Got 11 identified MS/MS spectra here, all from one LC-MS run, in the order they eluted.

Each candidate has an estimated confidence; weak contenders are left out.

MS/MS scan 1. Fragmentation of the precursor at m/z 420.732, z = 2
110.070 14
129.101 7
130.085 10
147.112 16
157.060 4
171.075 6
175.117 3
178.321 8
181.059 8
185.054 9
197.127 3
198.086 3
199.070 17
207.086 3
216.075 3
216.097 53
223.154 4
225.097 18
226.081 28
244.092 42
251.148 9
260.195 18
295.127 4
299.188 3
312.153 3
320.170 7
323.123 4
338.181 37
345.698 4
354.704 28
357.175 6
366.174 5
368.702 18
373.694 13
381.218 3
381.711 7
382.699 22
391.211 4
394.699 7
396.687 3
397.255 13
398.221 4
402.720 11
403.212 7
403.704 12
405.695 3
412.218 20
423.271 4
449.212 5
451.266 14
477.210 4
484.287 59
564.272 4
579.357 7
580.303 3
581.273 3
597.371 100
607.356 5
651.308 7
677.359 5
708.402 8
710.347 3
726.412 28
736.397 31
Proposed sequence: NELSHLK
Certainty: secure
Runners-up: none in contention
Peaks accounted for:
  597.371 y(5)
  484.287 y(4)
  216.097 a(2)
  244.092 b(2)
  338.181 int. LSH
  354.704 y(6)-H2O^2
  226.081 b(2)-H2O
  726.412 y(6)
  412.218 prec-NH3^2
  260.195 y(2)
  225.097 int. SH
  147.112 y(1)
  451.266 int. LSHL
  110.070 immonium H
  397.255 y(3)
  130.085 y(1)-NH3
  251.148 int. HL
  708.402 y(6)-H2O
  129.101 y(1)-H2O
  320.170 int. LSH-H2O
  579.357 y(5)-H2O
  357.175 b(3)
  223.154 int. HL-CO
  299.188 y(5)^2
  207.086 int. SH-H2O
  581.273 b(5)

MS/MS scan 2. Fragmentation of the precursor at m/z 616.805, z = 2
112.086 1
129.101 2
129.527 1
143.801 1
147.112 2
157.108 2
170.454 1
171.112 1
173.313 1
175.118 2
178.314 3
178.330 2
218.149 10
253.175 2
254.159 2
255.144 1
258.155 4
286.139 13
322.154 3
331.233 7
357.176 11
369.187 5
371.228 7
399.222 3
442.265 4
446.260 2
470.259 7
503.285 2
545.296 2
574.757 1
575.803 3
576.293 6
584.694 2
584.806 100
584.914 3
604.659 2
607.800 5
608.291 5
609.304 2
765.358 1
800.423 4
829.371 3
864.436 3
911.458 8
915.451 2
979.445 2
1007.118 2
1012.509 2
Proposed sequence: RPDVLSNEM[Oxidation]R
Certainty: probable
Runners-up: none in contention
Peaks accounted for:
  584.806 prec-CH4SO^2
  911.458 b(8)
  607.800 prec-H2O^2
  369.187 b(3)
  608.291 prec-NH3^2
  800.423 y(7)-CH4SO
  258.155 y(2)-CH4SO
  322.154 y(2)
  864.436 y(7)
  175.118 y(1)
  254.159 b(2)
  1012.509 y(9)-CH4SO
  979.445 y(8)
  915.451 y(8)-CH4SO
  157.108 y(1)-H2O
  765.358 y(6)
  112.086 immonium R-NH3

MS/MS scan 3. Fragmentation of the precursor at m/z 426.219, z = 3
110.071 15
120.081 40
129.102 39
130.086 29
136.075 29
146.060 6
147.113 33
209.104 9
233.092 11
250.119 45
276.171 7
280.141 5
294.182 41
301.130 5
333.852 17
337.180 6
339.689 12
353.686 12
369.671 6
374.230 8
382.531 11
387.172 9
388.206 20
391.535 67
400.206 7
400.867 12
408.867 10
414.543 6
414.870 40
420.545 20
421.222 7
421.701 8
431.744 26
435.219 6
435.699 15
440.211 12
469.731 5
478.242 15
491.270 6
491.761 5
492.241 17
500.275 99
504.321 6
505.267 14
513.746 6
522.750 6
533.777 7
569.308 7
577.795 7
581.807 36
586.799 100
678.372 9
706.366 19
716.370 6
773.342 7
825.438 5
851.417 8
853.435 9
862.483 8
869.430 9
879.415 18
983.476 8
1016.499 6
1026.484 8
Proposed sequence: NYHDRSPIFK
Certainty: secure
Runners-up: none in contention
Peaks accounted for:
  500.275 y(8)^2
  250.119 a(2)
  294.182 y(2)
  120.081 immonium F
  129.102 y(1)-H2O
  581.807 y(9)^2
  147.113 y(1)
  130.086 y(1)-NH3
  136.075 immonium Y
  431.744 y(7)^2
  420.545 prec-NH3^3
  388.206 y(9)^3
  333.852 y(8)^3
  492.241 b(8)^2
  110.071 immonium H
  435.699 b(7)^2
  387.172 b(6)^2
  983.476 b(8)
  862.483 y(7)
  374.230 y(6)^2
  276.171 y(2)-H2O
  773.342 b(6)
  504.321 y(4)
  491.270 y(8)-H2O^2
  301.130 int. YH
  491.761 y(8)-NH3^2

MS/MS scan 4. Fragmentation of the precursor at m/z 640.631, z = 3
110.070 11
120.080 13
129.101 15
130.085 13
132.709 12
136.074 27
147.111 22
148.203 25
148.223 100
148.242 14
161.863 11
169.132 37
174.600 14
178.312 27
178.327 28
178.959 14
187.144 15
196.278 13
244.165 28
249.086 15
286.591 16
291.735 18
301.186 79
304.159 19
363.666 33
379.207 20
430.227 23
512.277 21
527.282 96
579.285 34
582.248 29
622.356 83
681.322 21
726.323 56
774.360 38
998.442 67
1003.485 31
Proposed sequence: VHVDQM[Oxidation]PVESTVYDER
Certainty: probable
Runners-up: none in contention
Peaks accounted for:
  998.442 y(8)
  726.323 b(6)
  579.285 b(5)
  363.666 b(6)^2
  582.248 y(4)
  136.074 immonium Y
  681.322 y(5)
  304.159 y(2)
  110.070 immonium H

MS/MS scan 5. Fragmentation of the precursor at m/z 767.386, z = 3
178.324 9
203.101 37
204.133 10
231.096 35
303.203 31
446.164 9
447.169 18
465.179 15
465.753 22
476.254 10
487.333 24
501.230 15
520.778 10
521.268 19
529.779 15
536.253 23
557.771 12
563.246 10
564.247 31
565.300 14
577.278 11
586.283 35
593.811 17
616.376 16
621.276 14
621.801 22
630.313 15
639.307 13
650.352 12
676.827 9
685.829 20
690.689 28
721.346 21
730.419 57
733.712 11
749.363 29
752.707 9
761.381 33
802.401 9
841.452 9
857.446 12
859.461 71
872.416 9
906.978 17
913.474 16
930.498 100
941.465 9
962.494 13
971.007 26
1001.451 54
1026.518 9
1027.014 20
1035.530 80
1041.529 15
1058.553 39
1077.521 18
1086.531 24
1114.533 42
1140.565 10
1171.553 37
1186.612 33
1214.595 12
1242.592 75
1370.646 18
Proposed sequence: TEEQVREELGAQAENEALRK
Certainty: secure
Runners-up: none in contention
Peaks accounted for:
  930.498 y(8)
  1035.530 y(18)^2
  1242.592 b(11)
  859.461 y(7)
  730.419 y(6)
  1001.451 b(8)
  1114.533 b(9)
  1058.553 y(9)
  203.101 a(2)
  1171.553 b(10)
  586.283 b(10)^2
  231.096 b(2)
  761.381 prec-H2O^3
  1186.612 y(11)
  690.689 y(18)^3
  971.007 y(17)^2
  487.333 y(4)
  621.801 b(11)^2
  465.753 y(8)^2
  721.346 b(13)^2
  685.829 b(12)^2
  1027.014 y(18)-NH3^2
  521.268 y(9)-NH3^2
  1370.646 b(12)
  1077.521 b(19)^2
  906.978 y(16)^2
  593.811 y(11)^2
  913.474 y(8)-NH3
  616.376 y(5)
  529.779 y(9)^2
  501.230 b(8)^2
  1041.529 y(9)-NH3
  565.300 y(10)^2
  962.494 y(17)-NH3^2
  557.771 b(9)^2
  650.352 y(12)^2
  1214.595 a(11)
  857.446 y(15)^2
  577.278 b(10)-H2O^2
  520.778 y(9)-H2O^2
  841.452 y(7)-H2O
  1026.518 y(18)-H2O^2
  676.827 b(12)-H2O^2
  872.416 b(7)

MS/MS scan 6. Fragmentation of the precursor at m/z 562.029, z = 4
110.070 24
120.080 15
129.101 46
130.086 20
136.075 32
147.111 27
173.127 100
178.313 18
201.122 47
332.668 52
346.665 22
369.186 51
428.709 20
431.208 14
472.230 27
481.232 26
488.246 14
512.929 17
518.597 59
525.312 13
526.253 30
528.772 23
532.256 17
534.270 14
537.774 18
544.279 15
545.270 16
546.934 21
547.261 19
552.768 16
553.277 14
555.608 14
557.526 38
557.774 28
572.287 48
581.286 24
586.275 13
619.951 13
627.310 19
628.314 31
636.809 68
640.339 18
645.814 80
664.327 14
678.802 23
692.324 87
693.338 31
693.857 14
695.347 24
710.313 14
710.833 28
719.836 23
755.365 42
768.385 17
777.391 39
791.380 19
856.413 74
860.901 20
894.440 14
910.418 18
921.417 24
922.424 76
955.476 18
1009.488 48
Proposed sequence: RPDWHPATLSEVTDDHIQK
Certainty: secure
Runners-up: none in contention
Peaks accounted for:
  173.127 int. LS-CO
  692.324 b(5)
  645.814 b(11)^2
  856.413 y(7)
  636.809 b(11)-H2O^2
  518.597 y(14)^3
  369.186 b(3)
  572.287 b(10)-H2O^2
  201.122 int. LS
  129.101 y(1)-H2O
  755.365 y(6)
  777.391 y(14)^2
  557.526 prec-H2O^4
  693.338 y(12)^2
  557.774 prec-NH3^4
  472.230 b(8)-H2O^2
  147.111 y(1)
  481.232 b(8)^2
  581.286 b(10)^2
  110.070 immonium H
  695.347 b(12)^2
  528.772 b(9)-H2O^2
  346.665 b(5)^2
  130.086 y(1)-NH3
  428.709 y(7)^2
  860.901 b(15)^2
  537.774 b(9)^2
  955.476 y(8)
  640.339 y(5)
  768.385 y(14)-H2O^2
  431.208 int. TLSE
  664.327 a(5)
  619.951 b(16)^3
  525.312 y(4)
  586.275 y(10)^2

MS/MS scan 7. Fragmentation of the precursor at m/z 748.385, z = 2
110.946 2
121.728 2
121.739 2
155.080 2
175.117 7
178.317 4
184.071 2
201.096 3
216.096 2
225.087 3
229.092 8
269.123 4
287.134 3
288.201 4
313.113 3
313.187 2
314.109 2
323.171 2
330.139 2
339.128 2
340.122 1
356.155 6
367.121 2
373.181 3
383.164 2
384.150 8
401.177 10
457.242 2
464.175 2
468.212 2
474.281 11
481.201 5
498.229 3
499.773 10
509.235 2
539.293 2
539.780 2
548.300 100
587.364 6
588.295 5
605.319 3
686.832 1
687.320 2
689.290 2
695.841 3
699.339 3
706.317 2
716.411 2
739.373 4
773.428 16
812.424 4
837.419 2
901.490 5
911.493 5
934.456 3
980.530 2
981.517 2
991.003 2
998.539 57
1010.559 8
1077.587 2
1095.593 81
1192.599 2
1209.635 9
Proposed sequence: ATNNPPQGEIWIR
Certainty: secure
Runners-up: none in contention
Peaks accounted for:
  548.300 y(9)^2
  1095.593 y(9)
  998.539 y(8)
  773.428 y(6)
  474.281 y(3)
  401.177 b(4)
  499.773 y(8)^2
  1209.635 y(10)
  229.092 int. NN
  384.150 b(4)-NH3
  175.117 y(1)
  587.364 y(4)
  481.201 b(5)-NH3
  901.490 y(7)
  288.201 y(2)
  739.373 prec-H2O^2
  269.123 b(3)-H2O
  605.319 y(10)^2
  373.181 a(4)
  287.134 b(3)
  498.229 b(5)
  201.096 int. NN-CO
  1077.587 y(9)-H2O
  539.293 y(9)-H2O^2
  323.171 int. PPQ
  383.164 b(4)-H2O
  980.530 y(8)-H2O
  716.411 y(5)
  509.235 int. PPQGE
  1192.599 y(10)-NH3
  330.139 int. TNN
  981.517 y(8)-NH3
  706.317 b(7)-NH3
  216.096 int. TN
  155.080 b(2)-H2O

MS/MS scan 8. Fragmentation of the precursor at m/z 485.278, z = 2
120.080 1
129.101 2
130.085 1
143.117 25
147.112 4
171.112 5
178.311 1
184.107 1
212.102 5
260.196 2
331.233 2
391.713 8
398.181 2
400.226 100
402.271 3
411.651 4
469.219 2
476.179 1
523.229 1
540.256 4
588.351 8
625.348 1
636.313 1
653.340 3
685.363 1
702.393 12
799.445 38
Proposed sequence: GLPNWAALK
Certainty: secure
Runners-up: none in contention
Peaks accounted for:
  400.226 y(7)^2
  799.445 y(7)
  143.117 a(2)
  702.393 y(6)
  588.351 y(5)
  391.713 y(7)-NH3^2
  212.102 int. PN
  171.112 b(2)
  147.112 y(1)
  540.256 int. PNWAA
  653.340 int. PNWAAL
  402.271 y(4)
  129.101 y(1)-H2O
  331.233 y(3)
  469.219 int. PNWA
  398.181 int. PNW
  260.196 y(2)
  130.085 y(1)-NH3
  184.107 int. PN-CO
  685.363 y(6)-NH3

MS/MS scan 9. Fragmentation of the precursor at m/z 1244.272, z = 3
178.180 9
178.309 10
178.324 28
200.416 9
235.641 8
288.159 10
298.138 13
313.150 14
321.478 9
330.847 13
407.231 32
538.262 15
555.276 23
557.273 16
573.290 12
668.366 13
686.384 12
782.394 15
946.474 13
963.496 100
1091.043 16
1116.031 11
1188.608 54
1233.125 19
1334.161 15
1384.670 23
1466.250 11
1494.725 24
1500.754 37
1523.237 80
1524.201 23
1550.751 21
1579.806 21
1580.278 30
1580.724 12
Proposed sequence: DSIGSLLGGYTSDAGRPAQQQQPSQPQPPSFQPYK
Certainty: probable
Runners-up: none in contention
Peaks accounted for:
  1523.237 y(28)^2
  1188.608 y(10)
  1500.754 y(13)
  407.231 y(3)
  1494.725 y(27)^2
  1384.670 b(27)^2
  555.276 b(6)-H2O
  1550.751 b(16)
  1233.125 y(22)^2
  557.273 int. PPSFQ
  1091.043 y(19)^2
  538.262 int. PSQPQ
  1334.161 y(24)^2
  313.150 int. QPS
  946.474 y(8)-NH3
  298.138 b(3)-H2O
  668.366 b(7)-H2O
  573.290 b(6)
  686.384 b(7)
  1116.031 b(22)^2
  288.159 a(3)

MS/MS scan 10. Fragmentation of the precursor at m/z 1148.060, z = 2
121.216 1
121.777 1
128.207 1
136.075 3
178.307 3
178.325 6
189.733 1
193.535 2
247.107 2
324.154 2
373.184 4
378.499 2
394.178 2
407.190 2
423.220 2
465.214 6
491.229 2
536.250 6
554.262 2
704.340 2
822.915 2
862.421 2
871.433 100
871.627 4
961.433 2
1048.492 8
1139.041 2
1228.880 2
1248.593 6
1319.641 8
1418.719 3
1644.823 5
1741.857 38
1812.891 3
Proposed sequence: AFYTAPPEVASLSQEETDALR
Certainty: probable
Runners-up: none in contention
Peaks accounted for:
  871.433 y(16)^2
  1741.857 y(16)
  1048.492 y(9)
  1319.641 y(12)
  536.250 b(5)-H2O
  465.214 b(4)-H2O
  1248.593 y(11)
  1644.823 y(15)
  136.075 immonium Y
  1418.719 y(13)
  1812.891 y(17)
  1139.041 prec-H2O^2
  554.262 b(5)
  822.915 y(15)^2
  862.421 y(16)-H2O^2
  324.154 int. PPE

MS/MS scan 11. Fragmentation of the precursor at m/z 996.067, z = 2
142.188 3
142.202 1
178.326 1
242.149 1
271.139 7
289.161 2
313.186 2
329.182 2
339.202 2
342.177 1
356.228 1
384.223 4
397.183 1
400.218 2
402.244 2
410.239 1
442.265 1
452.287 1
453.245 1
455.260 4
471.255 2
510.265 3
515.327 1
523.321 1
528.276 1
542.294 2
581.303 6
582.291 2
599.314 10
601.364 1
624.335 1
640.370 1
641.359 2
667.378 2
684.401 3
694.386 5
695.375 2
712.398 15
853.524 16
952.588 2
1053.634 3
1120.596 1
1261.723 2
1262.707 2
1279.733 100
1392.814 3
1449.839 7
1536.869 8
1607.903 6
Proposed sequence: AAQIASGIPETVPLQIINR
Certainty: secure
Runners-up: none in contention
Peaks accounted for:
  1279.733 y(11)
  853.524 y(7)
  712.398 b(8)
  599.314 b(7)
  1536.869 y(14)
  1449.839 y(13)
  271.139 b(3)
  581.303 b(7)-H2O
  1607.903 y(15)
  694.386 b(8)-H2O
  384.223 b(4)
  455.260 b(5)
  684.401 a(8)
  1392.814 y(12)
  1053.634 y(9)
  952.588 y(8)
  1262.707 y(11)-NH3
  695.375 b(8)-NH3
  542.294 b(6)
  400.218 int. QIAS
  339.202 int. PLQ
  289.161 y(2)
  582.291 b(7)-NH3
  402.244 y(3)
  329.182 int. IASG
  313.186 int. AQI
  1261.723 y(11)-H2O
  640.370 y(11)^2
  515.327 y(4)
  356.228 a(4)
  1120.596 b(12)-H2O
  452.287 int. PLQI
  242.149 int. QI

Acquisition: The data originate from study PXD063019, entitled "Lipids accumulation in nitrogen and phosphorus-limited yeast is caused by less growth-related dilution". Species listed for the study: Yarrowia lipolytica and Rhodotorula toruloides. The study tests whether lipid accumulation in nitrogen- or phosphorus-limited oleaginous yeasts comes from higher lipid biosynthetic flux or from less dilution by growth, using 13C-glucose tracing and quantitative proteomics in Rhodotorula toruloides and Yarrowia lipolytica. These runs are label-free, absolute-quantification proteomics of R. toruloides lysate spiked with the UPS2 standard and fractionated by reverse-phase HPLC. Recorded for this sample: strain: IFO0880; material: cells; method: label-free data-dependent acquisition, Orbitrap Fusion Lumos. The peptides result from digestion with trypsin. Fragmented by HCD.